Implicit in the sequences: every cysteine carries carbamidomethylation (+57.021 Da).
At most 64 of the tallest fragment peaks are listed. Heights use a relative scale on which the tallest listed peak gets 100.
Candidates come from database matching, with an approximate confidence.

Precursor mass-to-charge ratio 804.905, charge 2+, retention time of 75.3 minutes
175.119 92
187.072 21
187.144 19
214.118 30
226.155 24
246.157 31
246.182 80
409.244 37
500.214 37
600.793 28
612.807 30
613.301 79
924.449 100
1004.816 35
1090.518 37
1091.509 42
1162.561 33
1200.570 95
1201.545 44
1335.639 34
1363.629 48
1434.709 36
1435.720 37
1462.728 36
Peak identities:
924.449 → b(9)
1200.570 → b(11)
246.182 → y(2)
1363.629 → b(12)
1435.720 → y(12)-H2O M+1
409.244 → y(3)
1434.709 → y(12)-H2O
1335.639 → a(12)
612.807 → y(10)++
600.793 → b(11)++
Putative IDs:
1. VGIDNRPGDFEYVK (confidence 0.90)
Theoretical neutral mass: 1607.7944 Da
Matched intensity: 48%
Backbone bonds with an ion: 4 of 13
Neutral mass: 1607.795 Da
Order taken from the database: V1-D4, N5-D9, F10-E11, V13-K14

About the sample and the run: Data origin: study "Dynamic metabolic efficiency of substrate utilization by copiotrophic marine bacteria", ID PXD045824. The study's record names Alteromonas macleodii and Ruegeria pomeroyi DSS-3. Sample details: strain: DSS-3; material: cells; medium: acetate. Cleavage enzyme: trypsin. Mass spectrometer used: Orbitrap Fusion.